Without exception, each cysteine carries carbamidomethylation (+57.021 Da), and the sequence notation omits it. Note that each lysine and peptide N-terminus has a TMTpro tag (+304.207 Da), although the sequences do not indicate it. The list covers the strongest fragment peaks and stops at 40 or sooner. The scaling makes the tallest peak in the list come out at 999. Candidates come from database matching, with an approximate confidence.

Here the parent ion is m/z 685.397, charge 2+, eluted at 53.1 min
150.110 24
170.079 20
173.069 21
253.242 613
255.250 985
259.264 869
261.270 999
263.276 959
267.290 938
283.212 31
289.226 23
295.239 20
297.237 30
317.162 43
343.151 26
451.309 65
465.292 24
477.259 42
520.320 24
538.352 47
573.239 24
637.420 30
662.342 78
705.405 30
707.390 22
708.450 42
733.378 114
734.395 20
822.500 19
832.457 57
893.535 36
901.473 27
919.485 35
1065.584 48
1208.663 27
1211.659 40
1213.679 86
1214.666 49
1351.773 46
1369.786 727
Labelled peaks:
538.352 y2
637.420 y3
708.450 y4
822.500 y5
893.535 y6
477.259 b2
662.342 b4
733.378 b5
832.457 b6
919.485 b7
901.473 b7-H2O
1369.786 precursor
First choice: GDANAVSK (fairly high)
Modified residues: only the fixed ones; Chemical formula: C46[13C]14H102N12[15N]4O19; Matched intensity: 17%; Backbone bonds with an ion: 6 of 7; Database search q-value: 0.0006; Precursor neutral mass: 1368.779 Da; Termini: one end was not made by the enzyme

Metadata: The biological source of the sample is Cricetulus griseus. The study examines how S-sulfocysteine, a cysteine derivative used in feeds, is taken up and metabolized by antibody-producing CHO-K1 GS cells during a fed-batch process. Cells fed cysteine or S-sulfocysteine were sampled over culture days for metabolomics and TMT-based proteomics. These runs are high-pH fractions of one TMT-multiplexed day-10 proteome sample. Experimental condition: run type: fraction series; strain: CHO-K1 GS; material: cells; extract: tryptic peptides, high pH reversed-phase fraction; fraction: fraction 2. The peptides come from proteins digested with trypsin. The measurements were made on timsTOF Pro.